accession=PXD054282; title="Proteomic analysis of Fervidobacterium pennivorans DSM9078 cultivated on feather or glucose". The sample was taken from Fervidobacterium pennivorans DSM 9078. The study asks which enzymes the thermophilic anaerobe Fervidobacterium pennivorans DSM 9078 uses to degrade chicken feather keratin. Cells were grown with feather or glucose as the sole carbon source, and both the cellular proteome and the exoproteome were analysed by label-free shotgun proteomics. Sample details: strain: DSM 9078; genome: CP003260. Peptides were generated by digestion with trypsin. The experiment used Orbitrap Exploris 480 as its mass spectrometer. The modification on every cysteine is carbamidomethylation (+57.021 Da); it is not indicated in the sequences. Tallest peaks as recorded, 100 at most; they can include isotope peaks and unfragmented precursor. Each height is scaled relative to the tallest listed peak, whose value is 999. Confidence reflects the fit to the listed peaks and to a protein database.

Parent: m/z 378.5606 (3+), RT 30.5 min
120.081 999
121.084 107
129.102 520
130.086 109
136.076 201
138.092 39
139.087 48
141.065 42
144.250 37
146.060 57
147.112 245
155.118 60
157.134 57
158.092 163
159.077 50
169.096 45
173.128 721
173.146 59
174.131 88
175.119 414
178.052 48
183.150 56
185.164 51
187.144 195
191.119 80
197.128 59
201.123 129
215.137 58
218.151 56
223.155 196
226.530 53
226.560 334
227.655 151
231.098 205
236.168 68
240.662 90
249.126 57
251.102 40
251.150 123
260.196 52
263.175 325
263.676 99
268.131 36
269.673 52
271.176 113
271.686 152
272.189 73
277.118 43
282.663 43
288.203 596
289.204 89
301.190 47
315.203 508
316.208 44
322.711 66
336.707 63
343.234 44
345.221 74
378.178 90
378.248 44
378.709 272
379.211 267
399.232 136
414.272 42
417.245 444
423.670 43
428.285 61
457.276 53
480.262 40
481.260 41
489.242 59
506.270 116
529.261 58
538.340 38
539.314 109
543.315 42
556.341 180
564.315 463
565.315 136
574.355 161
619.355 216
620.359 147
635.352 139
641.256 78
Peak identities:
120.08	F immonium
121.08	F immonium isotope
129.10	b2^2
158.09	y1-17
175.12	y1
271.18	y2-17
282.66	y4^2
288.20	y2
289.20	y2 isotope
399.23	y3-18
417.25	y3
564.32	y4
565.32	y4 isotope
635.35	y5
Proposed peptide: KKELAFELR
Confidence: almost certain
Close rivals: nothing close
Modifications: none; Elemental formula: C52H88N14O14; Theoretical neutral mass: 1132.6604 Da; Precursor mass error: -0.4 ppm; Explained intensity: 36%; Protein: Metal-dependent phosphoesterase, PHP family (Ferpe_1007, H9UC73); Protein positions: 172-180; Species: Fervidobacterium pennivorans; Residues the ladder does not order: E3-L4